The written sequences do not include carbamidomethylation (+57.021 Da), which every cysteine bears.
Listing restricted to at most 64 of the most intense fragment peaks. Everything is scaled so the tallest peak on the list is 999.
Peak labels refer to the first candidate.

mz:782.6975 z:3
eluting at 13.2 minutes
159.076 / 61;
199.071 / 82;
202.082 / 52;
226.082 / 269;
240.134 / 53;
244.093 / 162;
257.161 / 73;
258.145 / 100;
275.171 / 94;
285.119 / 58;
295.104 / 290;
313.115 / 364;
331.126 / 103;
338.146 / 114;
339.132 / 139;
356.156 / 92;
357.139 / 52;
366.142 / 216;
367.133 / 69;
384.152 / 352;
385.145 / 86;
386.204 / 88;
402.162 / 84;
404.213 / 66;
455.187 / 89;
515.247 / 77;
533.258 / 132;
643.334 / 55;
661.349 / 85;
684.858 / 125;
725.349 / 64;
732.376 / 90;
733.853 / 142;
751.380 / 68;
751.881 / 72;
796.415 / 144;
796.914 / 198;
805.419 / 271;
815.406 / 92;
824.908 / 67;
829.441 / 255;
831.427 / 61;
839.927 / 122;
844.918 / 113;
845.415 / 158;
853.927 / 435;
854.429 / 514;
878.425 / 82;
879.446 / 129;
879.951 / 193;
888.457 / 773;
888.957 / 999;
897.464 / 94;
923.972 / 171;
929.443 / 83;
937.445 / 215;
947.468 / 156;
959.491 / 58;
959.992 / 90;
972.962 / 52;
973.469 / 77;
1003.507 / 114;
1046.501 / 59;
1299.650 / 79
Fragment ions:
internal SA 159.076
internal NS 202.082
b2-H2O+ 226.082
internal AAP 240.134
b2+ 244.093
y2-H2O+ 257.161
y2-NH3+ 258.145
y2+ 275.171
b3-H2O+ 313.115
b3+ 331.126
b4-H2O+ 384.152
y3-H2O+ 386.204
b4+ 402.162
y3+ 404.213
b5-H2O+ 455.187
y4-H2O+ 515.247
y4+ 533.258
y5-H2O+ 643.334
y5+ 661.349
y15-H2O++ 796.415
y15-H2O++ iso1 796.914
y15++ 805.419
y7+ 829.441
y16-H3PO4++ 839.927
y17-H3PO4++ 888.457
y17-H3PO4++ iso1 888.957
y18-H3PO4++ 923.972
y17++ 937.445
y19-H3PO4++ 959.491
y19-H3PO4++ iso1 959.992
y18++ 972.962
y18++ iso1 973.469
b11-H3PO4+ 1046.501
y12+ 1299.650
Sequence: ENSAAPS(+79.97)PGRPQSASPAKEEQK (confidence 0.45); or ENSAAPSPGRPQSAS(+79.97)PAKEEQK (confidence 0.40); or ENSAAPSPGRPQS(+79.97)ASPAKEEQK (confidence 0.10)
Source protein: Paralemmin-1 (Palm, Q9Z0P4)
Position in protein: 110-131
Observed mass: 2345.071 Da

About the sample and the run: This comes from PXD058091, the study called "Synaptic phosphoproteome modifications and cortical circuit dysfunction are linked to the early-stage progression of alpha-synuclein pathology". The sample was obtained from Mus musculus. Recorded for this sample: strain: C57; material: sensorimotor cortex homogenate; treatment: monomeric alpha-synuclein (control); time: 3 months post-injection; extract: phosphopeptide enrichment (PolyMAC). Cleaved with trypsin. How were the spectra acquired? On Orbitrap Fusion Lumos, using HCD.